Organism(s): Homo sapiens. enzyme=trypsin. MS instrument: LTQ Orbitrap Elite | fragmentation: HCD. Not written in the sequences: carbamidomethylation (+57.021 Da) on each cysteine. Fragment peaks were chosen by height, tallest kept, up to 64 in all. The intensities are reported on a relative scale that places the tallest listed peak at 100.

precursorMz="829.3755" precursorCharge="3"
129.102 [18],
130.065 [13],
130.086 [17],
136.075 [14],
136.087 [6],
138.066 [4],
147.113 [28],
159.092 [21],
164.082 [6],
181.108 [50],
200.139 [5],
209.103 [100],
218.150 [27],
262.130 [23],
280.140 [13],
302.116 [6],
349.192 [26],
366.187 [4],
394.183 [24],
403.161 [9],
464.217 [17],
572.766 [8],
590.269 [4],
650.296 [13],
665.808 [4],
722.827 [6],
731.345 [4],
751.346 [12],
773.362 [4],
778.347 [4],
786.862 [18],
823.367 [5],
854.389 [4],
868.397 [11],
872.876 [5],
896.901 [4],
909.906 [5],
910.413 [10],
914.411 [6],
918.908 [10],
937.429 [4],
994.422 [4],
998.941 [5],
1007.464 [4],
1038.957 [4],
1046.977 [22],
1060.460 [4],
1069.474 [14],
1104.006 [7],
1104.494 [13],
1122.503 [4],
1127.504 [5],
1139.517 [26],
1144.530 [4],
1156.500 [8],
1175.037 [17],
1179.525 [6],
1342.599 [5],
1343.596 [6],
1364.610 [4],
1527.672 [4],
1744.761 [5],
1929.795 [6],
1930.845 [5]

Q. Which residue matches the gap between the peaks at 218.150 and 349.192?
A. The distance between the peaks is 131.042, which fits the residue mass of methionine (M), 131.040.

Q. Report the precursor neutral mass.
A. Computed: 2485.105 Da. Method: (m/z − 1.00728) × 3.

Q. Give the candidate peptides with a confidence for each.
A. HAANPNGRYYWGGQYTWDMAK
Conf.: 0.99

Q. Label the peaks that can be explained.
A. 147.113: y1, 218.150: y2, 349.192: y3, 464.217: y4, 650.296: y5, 751.346: y6, 914.411: y7, 1156.500: y10, 1342.599: y11, 1046.977: y17++, 1104.006: y18++, 1139.517: y19++, 1175.037: y20++, 209.103: b2, 280.140: b3, 394.183: b4, 1144.530: b10, 572.766: b10++, 665.808: b11++, 722.827: b13++, 786.862: b14++, 868.397: b15++, 918.908: b16++, 1069.474: b18++, 129.102: y1-H2O, 130.086: y1-NH3, 200.139: y2-H2O, 262.130: b3-H2O, 1127.504: b10-NH3, 778.347: b14-NH3++, 909.906: b16-H2O++, 910.413: b16-NH3++, 1060.460: b18-H2O++, 181.108: a2, 366.187: a4, 823.367: parent-H2O+++, 302.116: int. WD, 403.161: int. TWD, 136.075: Y immonium, 159.092: W immonium, 1343.596: y11 isotope

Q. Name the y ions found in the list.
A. y1, y2, y3, y4, y5, y6, y7, y10, y11, y17, y18, y19 and y20.

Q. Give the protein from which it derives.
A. Fibrinogen beta chain (FGB, P02675), residues 438 to 458.

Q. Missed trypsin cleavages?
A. 1 left uncut: after R8.